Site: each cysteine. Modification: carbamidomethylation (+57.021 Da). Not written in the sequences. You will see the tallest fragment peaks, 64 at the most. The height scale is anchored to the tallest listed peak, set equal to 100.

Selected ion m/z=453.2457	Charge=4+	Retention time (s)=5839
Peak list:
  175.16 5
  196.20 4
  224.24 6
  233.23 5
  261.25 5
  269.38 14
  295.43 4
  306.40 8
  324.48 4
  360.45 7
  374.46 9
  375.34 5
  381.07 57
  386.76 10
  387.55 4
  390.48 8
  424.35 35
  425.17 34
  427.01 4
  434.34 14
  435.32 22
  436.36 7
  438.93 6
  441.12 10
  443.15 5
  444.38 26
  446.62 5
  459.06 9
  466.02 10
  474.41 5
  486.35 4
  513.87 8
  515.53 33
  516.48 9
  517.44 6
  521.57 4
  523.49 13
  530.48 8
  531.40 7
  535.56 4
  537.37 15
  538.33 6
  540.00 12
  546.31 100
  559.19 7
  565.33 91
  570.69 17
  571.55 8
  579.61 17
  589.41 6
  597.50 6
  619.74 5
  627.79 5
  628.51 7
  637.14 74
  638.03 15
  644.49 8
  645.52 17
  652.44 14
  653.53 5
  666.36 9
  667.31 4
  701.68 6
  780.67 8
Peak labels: 175.16 (y1+); 269.38 (y4++); 374.46 (y3+); 386.76 (y9+++); 390.48 (y6++); 459.06 (y7++); 515.53 (y8++); 537.37 (y4+); 546.31 (b14+++); 579.61 (y9++); 637.14 (y10++); 666.36 (y5+); 667.31 (y5+ iso1)
Proposed sequence: [Gln->pyro-Glu]-QLEAIDQLHLEYAKR
Conf.: good, 90%
Mods: cyclisation to pyroglutamate on the N-terminus
Formula: C81H128N22O25
Explained intensity: 34%
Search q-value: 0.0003
Order not shown by the fragments: Q1-I5, A13-K14

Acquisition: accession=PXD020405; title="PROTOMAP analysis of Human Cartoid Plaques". The sample analysed here came from Homo sapiens. 100 µg protein extract separated on 10% SDS-PAGE; each lane cut into 22 bands, in-gel trypsin digestion; label-free LC-MS/MS on LTQ or LTQ Orbitrap Velos. Experimental condition: material: carotid atherosclerotic plaque tissue; clinical group: carotid atherosclerosis; method: SDS-PAGE in-gel tryptic digest, label-free LC-MS/MS; fraction: gel band 5. The proteins underwent trypsin digestion. MS/MS fragmentation: CID. Fragments were measured at unit resolution, so match them within 0.5 m/z.